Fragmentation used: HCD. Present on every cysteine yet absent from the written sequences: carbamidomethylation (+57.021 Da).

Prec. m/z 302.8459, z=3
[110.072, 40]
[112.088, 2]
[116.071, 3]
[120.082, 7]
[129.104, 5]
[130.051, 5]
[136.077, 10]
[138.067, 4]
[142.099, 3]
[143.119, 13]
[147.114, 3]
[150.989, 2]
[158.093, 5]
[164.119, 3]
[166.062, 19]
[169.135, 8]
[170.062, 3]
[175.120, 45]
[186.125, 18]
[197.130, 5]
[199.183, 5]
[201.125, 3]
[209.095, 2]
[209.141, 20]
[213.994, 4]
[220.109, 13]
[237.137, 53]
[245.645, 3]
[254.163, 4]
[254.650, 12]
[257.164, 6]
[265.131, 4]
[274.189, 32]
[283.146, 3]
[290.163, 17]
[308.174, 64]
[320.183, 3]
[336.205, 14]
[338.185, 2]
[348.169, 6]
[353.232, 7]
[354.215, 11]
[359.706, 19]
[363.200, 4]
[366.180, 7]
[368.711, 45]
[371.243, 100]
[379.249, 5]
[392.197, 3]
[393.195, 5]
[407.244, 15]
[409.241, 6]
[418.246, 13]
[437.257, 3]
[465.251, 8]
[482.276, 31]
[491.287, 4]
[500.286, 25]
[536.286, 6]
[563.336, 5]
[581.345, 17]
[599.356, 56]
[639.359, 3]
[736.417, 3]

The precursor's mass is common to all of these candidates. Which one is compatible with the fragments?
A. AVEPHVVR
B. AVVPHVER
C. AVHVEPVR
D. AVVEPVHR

C

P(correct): 99%
Peak labels: 371.243: y3, 308.174: b3, 599.356: y5, 237.137: int VH, 175.120: y1, 368.711: y6++, 110.072: immonium H, 274.189: y2, 482.276: y4-H2O, 500.286: y4, 209.141: int VH-CO, 359.706: y6-H2O++, 186.125: y3++, 290.163: b3-H2O, 581.345: y5-H2O, 407.244: b4, 336.205: int VHV, 418.246: y7++, 143.119: a2, 354.215: y3-NH3, 169.135: int PV-CO, 465.251: int VHVE, 353.232: y3-H2O, 366.180: int HVE, 348.169: int HVE-H2O, 536.286: b5, 257.164: y2-NH3, 409.241: y7-H2O++, 158.093: y1-NH3, 197.130: int PV, 379.249: a4, 736.417: y6, 112.088: immonium R-NH3